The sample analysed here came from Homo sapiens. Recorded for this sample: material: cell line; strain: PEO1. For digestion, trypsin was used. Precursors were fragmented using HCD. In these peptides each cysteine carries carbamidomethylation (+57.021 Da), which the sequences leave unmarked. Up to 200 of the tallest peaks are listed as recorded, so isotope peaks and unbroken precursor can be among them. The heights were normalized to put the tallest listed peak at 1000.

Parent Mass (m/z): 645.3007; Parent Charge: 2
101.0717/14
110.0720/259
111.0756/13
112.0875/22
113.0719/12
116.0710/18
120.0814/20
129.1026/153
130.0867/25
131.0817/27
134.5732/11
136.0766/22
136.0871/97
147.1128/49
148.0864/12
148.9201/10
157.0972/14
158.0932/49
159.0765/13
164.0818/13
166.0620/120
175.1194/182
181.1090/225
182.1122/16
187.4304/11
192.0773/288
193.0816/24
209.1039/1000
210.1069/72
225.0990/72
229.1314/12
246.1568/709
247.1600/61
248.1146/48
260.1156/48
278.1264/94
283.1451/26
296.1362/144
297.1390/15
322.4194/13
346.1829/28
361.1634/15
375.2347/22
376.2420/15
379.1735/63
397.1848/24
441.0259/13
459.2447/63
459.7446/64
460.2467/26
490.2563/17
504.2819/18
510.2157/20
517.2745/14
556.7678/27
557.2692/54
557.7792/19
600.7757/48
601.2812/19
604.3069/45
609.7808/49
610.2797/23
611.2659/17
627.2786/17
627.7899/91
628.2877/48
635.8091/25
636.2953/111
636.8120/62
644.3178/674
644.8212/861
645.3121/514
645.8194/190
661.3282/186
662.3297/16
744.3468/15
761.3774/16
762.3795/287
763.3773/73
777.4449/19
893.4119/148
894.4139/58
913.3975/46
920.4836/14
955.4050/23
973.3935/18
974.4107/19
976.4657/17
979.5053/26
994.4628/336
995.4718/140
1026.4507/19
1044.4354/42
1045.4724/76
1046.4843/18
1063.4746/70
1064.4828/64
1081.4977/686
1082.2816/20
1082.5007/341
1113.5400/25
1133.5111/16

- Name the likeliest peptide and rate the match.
  AHSTMTGSGVDAR, probability 0.99

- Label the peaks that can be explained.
  immonium H: 110.0720
immonium H M+1: 111.0756
immonium R-NH3: 112.0875
internal-GV-CO: 129.1026
internal-TG-CO: 131.0817
internal-GV: 157.0972
y1-NH3: 158.0932
internal-TG: 159.0765
y1: 175.1194
a2: 181.1090
a2 M+1: 182.1122
b2: 209.1039
b2 M+1: 210.1069
internal-HS: 225.0990
y2-NH3: 229.1314
y2: 246.1568
y2 M+1: 247.1600
b3-H2O: 278.1264
b3: 296.1362
b3 M+1: 297.1390
b4-H2O: 379.1735
b4: 397.1848
b5-H2O: 510.2157
y5: 517.2745
y12-H2O²⁺: 600.7757
y12-H2O²⁺ M+1: 601.2812
y6: 604.3069
y12²⁺: 609.7808
y12²⁺ M+1: 610.2797
b6-H2O: 611.2659
precursor-H2O²⁺: 636.2953
y7: 661.3282
y7 M+1: 662.3297
y8: 762.3795
y8 M+1: 763.3773
y9: 893.4119
y9 M+1: 894.4139
y10: 994.4628
y10 M+1: 995.4718
b11: 1044.4354
y11: 1081.4977
y11 M+1: 1082.5007

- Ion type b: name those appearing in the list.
  b2, b3, b4 and b11.